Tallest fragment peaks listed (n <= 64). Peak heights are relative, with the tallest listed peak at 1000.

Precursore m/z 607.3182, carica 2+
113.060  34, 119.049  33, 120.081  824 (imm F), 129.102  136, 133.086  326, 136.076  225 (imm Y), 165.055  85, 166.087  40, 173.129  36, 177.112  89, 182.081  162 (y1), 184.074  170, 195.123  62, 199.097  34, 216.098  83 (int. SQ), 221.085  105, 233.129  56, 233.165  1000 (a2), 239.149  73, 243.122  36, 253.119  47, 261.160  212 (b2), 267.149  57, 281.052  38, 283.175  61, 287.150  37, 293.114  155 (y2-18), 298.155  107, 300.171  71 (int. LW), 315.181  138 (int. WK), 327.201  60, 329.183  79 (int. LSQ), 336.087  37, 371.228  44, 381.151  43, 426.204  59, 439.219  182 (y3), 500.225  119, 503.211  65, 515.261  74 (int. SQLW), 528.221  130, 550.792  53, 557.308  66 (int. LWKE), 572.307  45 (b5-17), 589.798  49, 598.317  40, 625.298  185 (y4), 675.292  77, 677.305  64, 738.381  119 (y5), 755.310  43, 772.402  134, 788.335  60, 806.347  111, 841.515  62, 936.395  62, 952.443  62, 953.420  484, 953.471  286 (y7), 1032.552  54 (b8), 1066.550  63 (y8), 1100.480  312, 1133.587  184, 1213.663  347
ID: FLSQLWKEY
Certainty: firm
Also possible: none found
Modifications: none; Explained intensity: 48%; Bonds covered: 6 of 8; From protein: 3-beta-hydroxysteroid-Delta(8),Delta(7)-isomerase (EBP, Q15125); Location: 96-104; Residues the ladder does not order: S3-Q4, K7-E8

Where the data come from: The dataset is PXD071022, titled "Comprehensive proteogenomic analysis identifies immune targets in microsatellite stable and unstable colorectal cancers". The sample material stems from Homo sapiens. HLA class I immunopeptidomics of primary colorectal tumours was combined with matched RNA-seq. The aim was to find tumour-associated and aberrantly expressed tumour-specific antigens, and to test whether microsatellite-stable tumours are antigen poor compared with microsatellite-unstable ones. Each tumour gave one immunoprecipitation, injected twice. The sample: material: primary tumor tissue (colon); clinical group: colorectal adenocarcinoma; extract: HLA class I peptides (W6/32 immunoprecipitation). Peptides analyzed as is, no protease digest. The peptides were measured on Orbitrap Ascend.